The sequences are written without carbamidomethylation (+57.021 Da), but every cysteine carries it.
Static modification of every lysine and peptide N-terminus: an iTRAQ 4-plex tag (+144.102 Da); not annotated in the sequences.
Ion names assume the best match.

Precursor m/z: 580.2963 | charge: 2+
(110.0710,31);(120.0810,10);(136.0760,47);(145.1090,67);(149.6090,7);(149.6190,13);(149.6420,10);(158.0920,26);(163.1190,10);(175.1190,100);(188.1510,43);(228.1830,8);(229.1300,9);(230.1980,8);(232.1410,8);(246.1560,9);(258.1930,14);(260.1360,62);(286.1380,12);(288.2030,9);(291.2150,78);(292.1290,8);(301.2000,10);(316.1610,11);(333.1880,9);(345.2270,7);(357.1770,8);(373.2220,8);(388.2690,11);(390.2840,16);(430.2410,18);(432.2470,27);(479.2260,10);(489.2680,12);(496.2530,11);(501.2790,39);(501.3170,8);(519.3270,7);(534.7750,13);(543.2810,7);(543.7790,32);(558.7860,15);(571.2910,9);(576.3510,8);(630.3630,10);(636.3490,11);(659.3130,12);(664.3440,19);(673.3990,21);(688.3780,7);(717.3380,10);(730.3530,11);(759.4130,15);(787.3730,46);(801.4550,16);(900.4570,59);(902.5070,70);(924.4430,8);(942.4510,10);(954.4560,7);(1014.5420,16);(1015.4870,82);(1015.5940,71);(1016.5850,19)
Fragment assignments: [(175.1190, "y1 +R"), (246.1560, "y2 +A"), (333.1880, "y3 +S"), (496.2530, "y4 +Y"), (659.3130, "y5 +Y"), (730.3530, "y6 +A"), (787.3730, "y7 +G"), (900.4570, "y8 +L"), (260.1360, "b1 +D"), (373.2220, "b2 +L"), (430.2410, "b3 +G"), (501.2790, "b4 +A"), (664.3440, "b5 +Y"), (158.0920, "y1-NH3"), (229.1300, "y2-NH3"), (316.1610, "y3-NH3"), (479.2260, "y4-NH3"), (232.1410, "a1"), (345.2270, "a2"), (636.3490, "a5"), (571.2910, "parent-H2O 2+"), (292.1290, "internal GAY"), (136.0760, "immonium Y"), (145.1090, "cleaved tag")]
Top candidate: DLGAYYSAR (confident, 99%)
PTMs: only the fixed ones
Chemical formula: C49[13C]3H78N13[15N]O16
Theoretical neutral mass: 1158.5791 Da
Error: -0.9 ppm
Share of listed intensity explained: 44%
Cleavages seen: 8 of 8
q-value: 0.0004
Source protein: NADH dehydrogenase [ubiquinone] 1 beta subcomplex subunit 10 (Ndufb10, Q9DCS9)
Protein's organism: Mus musculus
Termini: one end was not made by the enzyme
Order not shown by the fragments: none

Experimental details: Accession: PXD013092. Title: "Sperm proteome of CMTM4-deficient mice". Species: Mus musculus. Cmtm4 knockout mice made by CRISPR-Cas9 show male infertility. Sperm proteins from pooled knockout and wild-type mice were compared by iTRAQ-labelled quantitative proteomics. Conditions of this sample: material: sperm; itraq mix: Cmtm4 knockout and wild type. The protease used was trypsin. The experiment used Q Exactive as its mass spectrometer.